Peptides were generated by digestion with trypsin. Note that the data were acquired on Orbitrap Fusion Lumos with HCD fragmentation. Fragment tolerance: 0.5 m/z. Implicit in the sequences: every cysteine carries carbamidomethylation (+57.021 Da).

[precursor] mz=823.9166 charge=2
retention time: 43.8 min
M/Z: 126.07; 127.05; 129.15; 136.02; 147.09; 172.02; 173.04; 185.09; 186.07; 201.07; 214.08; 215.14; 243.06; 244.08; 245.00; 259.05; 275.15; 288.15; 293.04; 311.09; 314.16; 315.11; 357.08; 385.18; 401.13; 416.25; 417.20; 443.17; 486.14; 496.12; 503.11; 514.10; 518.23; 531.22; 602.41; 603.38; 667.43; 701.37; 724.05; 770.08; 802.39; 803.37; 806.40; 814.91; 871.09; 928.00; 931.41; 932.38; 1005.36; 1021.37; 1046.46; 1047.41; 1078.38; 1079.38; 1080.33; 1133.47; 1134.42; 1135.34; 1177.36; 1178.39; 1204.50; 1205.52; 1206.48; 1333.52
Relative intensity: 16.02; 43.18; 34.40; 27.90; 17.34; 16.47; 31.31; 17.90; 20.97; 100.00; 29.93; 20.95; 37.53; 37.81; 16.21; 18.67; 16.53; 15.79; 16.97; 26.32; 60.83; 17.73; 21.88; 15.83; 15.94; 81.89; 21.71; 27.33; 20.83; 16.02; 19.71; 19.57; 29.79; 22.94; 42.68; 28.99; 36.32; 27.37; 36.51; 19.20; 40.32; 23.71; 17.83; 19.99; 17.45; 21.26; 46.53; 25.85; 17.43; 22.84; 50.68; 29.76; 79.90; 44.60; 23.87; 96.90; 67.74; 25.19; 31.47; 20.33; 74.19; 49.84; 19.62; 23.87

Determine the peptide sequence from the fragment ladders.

The 2+ precursor ion, m/z 823.9166, has neutral mass 1645.819 Da.

y series from the C-terminal end, starting value H2O + H+ (19.018):
y1 147.09: +128.07 = K/Q
y3 416.25: +269.16 = a gap consistent with L/I + R
y4 531.22: +114.97 = D
y5 602.41: +71.19 = A
y6 701.37: +98.96 = V
y7 802.39: +101.02 = T
y8 931.41: +129.02 = E
y9 1046.46: +115.05 = D
y10 1133.47: +87.01 = S
y11 1204.50: +71.03 = A
y12 1333.52: +129.02 = E
From the last y ion to the whole peptide (MH+): 313.31 = an unresolved gap

b ladder (N-terminus first), start = proton (1.007):
b2 201.07: +200.06 = a gap consistent with A + E, or L/I + S, or T + V
b3 314.16: +113.09 = L/I
b4 443.17: +129.01 = E
b5 514.10: +70.93 = A

Together the steps give (200.06 Da)LEASDETVAD(269.16 Da)(K/Q), with each open stretch written as its mass. L stands for leucine or isoleucine, which have the same mass.

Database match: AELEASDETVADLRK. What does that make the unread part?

200.06 = AE (calculated 200.080)
269.16 = LR (calculated 269.185)
Peptide mass: 1645.816 Da (calculated).

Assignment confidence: high, 99%
Peaks accounted for: 147.09 y1 +K | 416.25 y3 +LR | 531.22 y4 +D | 602.41 y5 +A | 701.37 y6 +V | 802.39 y7 +T | 931.41 y8 +E | 1046.46 y9 +D | 1133.47 y10 +S | 1204.50 y11 +A | 1333.52 y12 +E | 667.43 y12(2+) | 724.05 y13(2+) +L | 201.07 b2 +AE | 314.16 b3 +L | 443.17 b4 +E | 514.10 b5 +A | 496.12 b5-18 | 173.04 a2 | 486.14 a5 | 814.91 prec-18(2+) | 417.20 y3+i | 803.37 y7+i | 932.38 y8+i | 1047.41 y9+i | 1134.42 y10+i | 1205.52 y11+i